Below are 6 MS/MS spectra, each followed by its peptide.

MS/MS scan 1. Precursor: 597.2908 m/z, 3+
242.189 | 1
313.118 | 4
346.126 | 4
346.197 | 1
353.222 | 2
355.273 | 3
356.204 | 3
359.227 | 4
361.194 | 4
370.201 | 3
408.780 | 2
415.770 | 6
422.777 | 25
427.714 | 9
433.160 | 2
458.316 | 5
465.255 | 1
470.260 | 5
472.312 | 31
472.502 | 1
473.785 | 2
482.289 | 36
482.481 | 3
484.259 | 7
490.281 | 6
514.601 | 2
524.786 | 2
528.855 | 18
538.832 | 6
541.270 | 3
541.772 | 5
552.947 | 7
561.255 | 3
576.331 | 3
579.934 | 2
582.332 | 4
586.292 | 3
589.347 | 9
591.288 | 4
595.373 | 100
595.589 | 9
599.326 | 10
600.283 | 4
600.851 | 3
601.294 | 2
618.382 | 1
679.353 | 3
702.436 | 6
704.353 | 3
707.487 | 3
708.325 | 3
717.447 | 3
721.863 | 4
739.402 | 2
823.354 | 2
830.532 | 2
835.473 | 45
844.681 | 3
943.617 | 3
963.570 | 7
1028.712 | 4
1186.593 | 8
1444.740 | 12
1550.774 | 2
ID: FRSGKYDLDFKSPDD
Chance of being right: 0.90
Identified fragments: y3 at 346.13; y4 at 433.16; y5 at 561.26; y6 at 708.33; y7 at 823.35; b5 at 576.33; b6 at 739.40; b6++ at 370.20; b7++ at 427.71; b8++ at 484.26; b9++ at 541.77; b11++ at 679.35; b12 at 1444.74; b6-H2O++ at 361.19; precursor-H2O+++ at 591.29

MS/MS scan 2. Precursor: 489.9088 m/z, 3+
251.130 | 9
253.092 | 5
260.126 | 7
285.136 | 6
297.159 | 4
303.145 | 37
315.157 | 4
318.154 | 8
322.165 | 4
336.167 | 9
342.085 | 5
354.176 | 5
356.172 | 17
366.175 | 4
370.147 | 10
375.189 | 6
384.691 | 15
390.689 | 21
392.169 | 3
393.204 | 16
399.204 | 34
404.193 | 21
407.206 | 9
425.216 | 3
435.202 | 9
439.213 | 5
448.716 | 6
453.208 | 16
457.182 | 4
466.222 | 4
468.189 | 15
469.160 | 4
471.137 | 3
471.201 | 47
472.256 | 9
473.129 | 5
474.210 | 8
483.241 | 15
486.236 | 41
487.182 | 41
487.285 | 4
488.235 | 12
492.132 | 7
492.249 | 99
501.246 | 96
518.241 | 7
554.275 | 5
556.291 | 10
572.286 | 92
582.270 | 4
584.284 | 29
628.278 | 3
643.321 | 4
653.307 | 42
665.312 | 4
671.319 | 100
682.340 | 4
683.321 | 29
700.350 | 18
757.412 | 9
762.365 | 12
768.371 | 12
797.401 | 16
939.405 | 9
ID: AFHDISPQAPTHF
Chance of being right: 0.99
Identified fragments: y2 at 303.15; y3 at 404.19; y4 at 501.25; y4++ at 251.13; y5 at 572.29; y6 at 700.35; y7 at 797.40; y7++ at 399.20; y12+++ at 466.22; b3 at 356.17; b4 at 471.20; b5 at 584.28; b6 at 671.32; b6++ at 336.17; b7 at 768.37; b7++ at 384.69; b8++ at 448.72; y2-H2O at 285.14; y4-H2O at 483.24; y5-H2O at 554.28; y6-H2O at 682.34; y6-NH3 at 683.32; y7-NH3++ at 390.69; b6-H2O at 653.31; b12-NH3++ at 643.32; a5 at 556.29; int. HD at 253.09; int. PQA at 297.16; int. HDI at 366.18; int. APTH at 407.21; int. HDIS at 453.21

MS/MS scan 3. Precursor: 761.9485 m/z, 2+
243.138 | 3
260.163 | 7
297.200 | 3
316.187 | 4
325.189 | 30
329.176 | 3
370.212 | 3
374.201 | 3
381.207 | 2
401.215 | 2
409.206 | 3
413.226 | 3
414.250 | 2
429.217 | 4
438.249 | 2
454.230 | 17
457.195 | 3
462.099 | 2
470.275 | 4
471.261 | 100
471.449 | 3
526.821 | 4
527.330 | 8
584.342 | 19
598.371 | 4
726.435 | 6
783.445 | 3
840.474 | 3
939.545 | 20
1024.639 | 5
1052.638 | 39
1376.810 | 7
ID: GRVTIAQGGVLPNIQ
Chance of being right: 0.99
Identified fragments: y2 at 260.16; y3 at 374.20; y4 at 471.26; y5 at 584.34; b4 at 414.25; b5 at 527.33; b6 at 598.37; b7 at 726.44; b8 at 783.45; b9 at 840.47; b10 at 939.55; b10++ at 470.28; b11 at 1052.64; b11++ at 526.82; b14 at 1376.81; y2-NH3 at 243.14; y4-NH3 at 454.23; a11 at 1024.64; int. LPN at 325.19; int. IAQG at 370.21

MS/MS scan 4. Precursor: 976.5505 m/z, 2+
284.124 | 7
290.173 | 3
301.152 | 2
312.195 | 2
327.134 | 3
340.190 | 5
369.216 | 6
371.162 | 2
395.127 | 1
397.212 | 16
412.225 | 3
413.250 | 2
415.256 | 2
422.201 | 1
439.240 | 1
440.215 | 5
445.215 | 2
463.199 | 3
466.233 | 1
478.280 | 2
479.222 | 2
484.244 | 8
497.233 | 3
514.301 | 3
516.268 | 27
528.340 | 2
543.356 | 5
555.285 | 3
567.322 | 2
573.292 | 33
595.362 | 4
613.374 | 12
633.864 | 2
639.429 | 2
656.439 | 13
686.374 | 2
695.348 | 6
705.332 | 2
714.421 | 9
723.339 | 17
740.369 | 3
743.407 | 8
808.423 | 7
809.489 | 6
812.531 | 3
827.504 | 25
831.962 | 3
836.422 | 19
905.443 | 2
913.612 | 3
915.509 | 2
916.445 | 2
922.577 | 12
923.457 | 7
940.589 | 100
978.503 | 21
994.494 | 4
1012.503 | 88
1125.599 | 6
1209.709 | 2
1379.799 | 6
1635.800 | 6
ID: AGGVKTVTLIPGDGIGPEISA
Chance of being right: 0.99
Identified fragments: y3 at 290.17; y5 at 516.27; y6 at 573.29; y7 at 686.37; y8 at 743.41; y11 at 1012.50; y12 at 1125.60; b5 at 413.25; b6 at 514.30; b7 at 613.37; b8 at 714.42; b9 at 827.50; b10 at 940.59; b13 at 1209.71; b14++ at 633.86; b15 at 1379.80; b18++ at 831.96; y6-H2O at 555.29; y11-H2O at 994.49; b7-H2O at 595.36; b9-H2O at 809.49; b10-H2O at 922.58; int. GPE at 284.12; int. PGDG at 327.13; int. PEI at 340.19; int. IGPE at 397.21; int. TVTL at 415.26; int. PGDGI at 440.22; int. PGDGIG at 497.23

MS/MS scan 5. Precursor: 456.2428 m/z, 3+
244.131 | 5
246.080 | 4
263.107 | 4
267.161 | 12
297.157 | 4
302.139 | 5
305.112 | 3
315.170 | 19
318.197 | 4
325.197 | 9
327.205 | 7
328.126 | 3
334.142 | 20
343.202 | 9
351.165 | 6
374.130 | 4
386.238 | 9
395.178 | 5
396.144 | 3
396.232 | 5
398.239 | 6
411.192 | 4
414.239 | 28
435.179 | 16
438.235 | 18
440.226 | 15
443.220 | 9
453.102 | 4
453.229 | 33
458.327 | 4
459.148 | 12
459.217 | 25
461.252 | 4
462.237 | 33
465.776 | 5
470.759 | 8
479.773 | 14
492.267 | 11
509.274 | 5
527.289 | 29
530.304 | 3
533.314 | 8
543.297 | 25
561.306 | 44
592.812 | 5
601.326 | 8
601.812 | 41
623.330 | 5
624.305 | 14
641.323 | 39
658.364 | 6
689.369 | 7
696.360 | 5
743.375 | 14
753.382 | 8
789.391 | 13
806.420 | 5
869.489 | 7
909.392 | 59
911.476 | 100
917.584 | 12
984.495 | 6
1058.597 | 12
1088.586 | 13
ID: FADKVPKTAENF
Chance of being right: 0.99
Identified fragments: y7 at 806.42; y8++ at 453.23; b3 at 334.14; b4 at 462.24; b5 at 561.31; b6 at 658.36; b9++ at 479.77; b11++ at 601.33; y2-NH3 at 263.11; y7-NH3 at 789.39; y11-NH3++ at 601.81; b5-H2O at 543.30; b6-NH3 at 641.32; b8-H2O at 869.49; b9-H2O++ at 470.76; b11-NH3++ at 592.81; a5 at 533.31; int. TAE at 302.14; int. ADK at 315.17; int. PKT at 327.21; int. DKV at 343.20; int. PKTA at 398.24; int. ADKV at 414.24; int. PKTAE at 527.29

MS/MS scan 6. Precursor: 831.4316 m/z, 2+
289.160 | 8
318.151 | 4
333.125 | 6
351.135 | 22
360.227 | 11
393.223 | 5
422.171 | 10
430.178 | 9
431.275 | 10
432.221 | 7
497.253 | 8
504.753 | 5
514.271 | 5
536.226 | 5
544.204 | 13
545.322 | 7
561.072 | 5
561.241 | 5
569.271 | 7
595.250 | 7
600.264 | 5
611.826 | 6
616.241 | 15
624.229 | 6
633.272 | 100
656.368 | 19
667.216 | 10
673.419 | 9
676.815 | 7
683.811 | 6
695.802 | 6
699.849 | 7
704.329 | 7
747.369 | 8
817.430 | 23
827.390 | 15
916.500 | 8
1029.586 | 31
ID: LVFANKQDLPNAM[+15.9949]NA
Chance of being right: 0.99
Identified fragments: y3 at 351.14; y4 at 422.17; y5 at 536.23; y6 at 633.27; b3 at 360.23; b4 at 431.28; b5 at 545.32; b6 at 673.42; b8 at 916.50; b9 at 1029.59; b12++ at 656.37; y3-H2O at 333.13; y6-CH4SO at 569.27; y6-NH3 at 616.24; b11-H2O++ at 611.83; int. PNAM[+15.9949] at 430.18

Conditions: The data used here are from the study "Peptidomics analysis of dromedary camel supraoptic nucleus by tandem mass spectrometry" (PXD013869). Sample origin: Camelus dromedarius. Seasonal peptidomics of the dromedary camel supraoptic nucleus, part of a study linking hypothalamo-neurohypophyseal system adaptation to summer dehydration. Tissue extracts from summer (n=3) and winter (n=4) animals were pooled by season, fractionated by HPLC, and peptide-containing fractions were characterized by LC-MS/MS for qualitative comparison. Supraoptic nucleus extracted in aqueous 2,5-dihydroxybenzoic acid; extracts pooled by season, fractionated on C18 HPLC (HFBA) every 2 min; selected fractions analysed by nano-LC (PepMap C18, formic acid/acetonitrile) MS/MS on Bruker Impact HD with CaptiveSpray. Enzyme: none (no digestion step). Analysis was carried out on impact HD.